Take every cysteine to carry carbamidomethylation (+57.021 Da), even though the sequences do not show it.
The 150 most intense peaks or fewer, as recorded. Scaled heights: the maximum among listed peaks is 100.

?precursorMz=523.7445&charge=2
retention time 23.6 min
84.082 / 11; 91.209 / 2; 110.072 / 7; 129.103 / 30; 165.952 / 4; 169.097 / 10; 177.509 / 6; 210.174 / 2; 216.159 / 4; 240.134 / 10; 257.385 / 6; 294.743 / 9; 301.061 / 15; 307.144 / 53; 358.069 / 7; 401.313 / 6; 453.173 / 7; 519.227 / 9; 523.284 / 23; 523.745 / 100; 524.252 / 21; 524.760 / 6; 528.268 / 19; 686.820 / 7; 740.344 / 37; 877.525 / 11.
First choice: YRAHPDCK [high]
Mods: only the fixed ones
Elemental formula: C44H67N15O13S
Calculated monoisotopic mass: 1045.4763 Da
Mass error: -1.8 ppm
Matched intensity: 63%
Backbone bonds with an ion: 2 of 7
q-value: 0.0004
Protein match: DUF2321 domain-containing protein (PP_1932, Q88LJ9)
Protein's organism: Pseudomonas putida
Order taken from the database: Y1-H4, P5-D6, C7-K8
Annotated peaks: 523.745 (precursor++), 307.144 (y2), 740.344 (b6), 129.103 (y1-H2O), 528.268 (b4), 84.082 (immonium K-NH3), 519.227 (y4), 110.072 (immonium H)

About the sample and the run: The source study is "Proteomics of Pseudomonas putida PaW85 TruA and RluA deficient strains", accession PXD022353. The biological source of the sample is Pseudomonas putida KT2440. Recorded for this sample: strain: PaW85 (KT2440 isogenic); material: whole cells; genotype: wild type; medium: M9 glucose + casamino acids; time: mid-log phase. Protease used: trypsin. Acquisition instrument: LTQ Orbitrap XL.